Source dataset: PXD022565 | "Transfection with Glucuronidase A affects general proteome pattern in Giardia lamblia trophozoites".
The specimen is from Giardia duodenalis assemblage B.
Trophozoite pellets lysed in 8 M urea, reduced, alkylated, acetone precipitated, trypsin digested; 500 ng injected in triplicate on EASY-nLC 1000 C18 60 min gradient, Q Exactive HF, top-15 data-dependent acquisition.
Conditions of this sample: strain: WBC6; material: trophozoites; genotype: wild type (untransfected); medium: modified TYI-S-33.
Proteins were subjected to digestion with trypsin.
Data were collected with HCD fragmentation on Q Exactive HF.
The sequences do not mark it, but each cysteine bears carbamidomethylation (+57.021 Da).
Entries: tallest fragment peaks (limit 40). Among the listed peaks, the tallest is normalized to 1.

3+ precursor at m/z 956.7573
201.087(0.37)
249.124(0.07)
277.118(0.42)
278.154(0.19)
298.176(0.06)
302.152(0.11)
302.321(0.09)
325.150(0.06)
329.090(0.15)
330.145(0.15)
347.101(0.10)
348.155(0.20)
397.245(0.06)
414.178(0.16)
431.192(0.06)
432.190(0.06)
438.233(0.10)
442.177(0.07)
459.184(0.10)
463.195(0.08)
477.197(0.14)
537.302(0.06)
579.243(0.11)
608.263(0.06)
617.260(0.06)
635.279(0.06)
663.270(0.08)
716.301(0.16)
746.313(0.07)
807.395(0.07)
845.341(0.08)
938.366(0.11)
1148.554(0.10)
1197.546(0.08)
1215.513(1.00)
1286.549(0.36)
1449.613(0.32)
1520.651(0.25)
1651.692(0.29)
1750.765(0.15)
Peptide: EAFEWTGPSIVMAYAPCIEHGEDMK, probability 99%
Mods: only the fixed ones; Elemental formula: C127H186N30O40S3; Theoretical neutral mass: 2867.2605 Da; Matched intensity: 79%; Cleavages seen: 14 of 24; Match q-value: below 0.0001; Source protein: Pyruvate dehydrogenase (Ferredoxin/flavodoxin-dependent) (QR46_1014, A0A132NY12); Species: Giardia duodenalis; Measured neutral mass: 2867.250 Da; Order not shown by the fragments: E1-A2, T6-I10, P16-I18, G21-D23, M24-K25
Fragment matches: b2 = 201.087 | int FE-CO = 249.124 | int FE = 277.118 | y2 = 278.154 | int PSI = 298.176 | int VMA = 302.152 | b3-H2O = 330.145 | b3 = 348.155 | int PSIV = 397.245 | b4-H2O = 459.184 | int FEW = 463.195 | b4 = 477.197 | y5 = 579.243 | y10²⁺ = 608.263 | a5 = 635.279 | b5 = 663.270 | y6 = 716.301 | b6-H2O = 746.313 | y7 = 845.341 | y10 = 1215.513 | y11 = 1286.549 | y12 = 1449.613 | y13 = 1520.651 | y14 = 1651.692 | y15 = 1750.765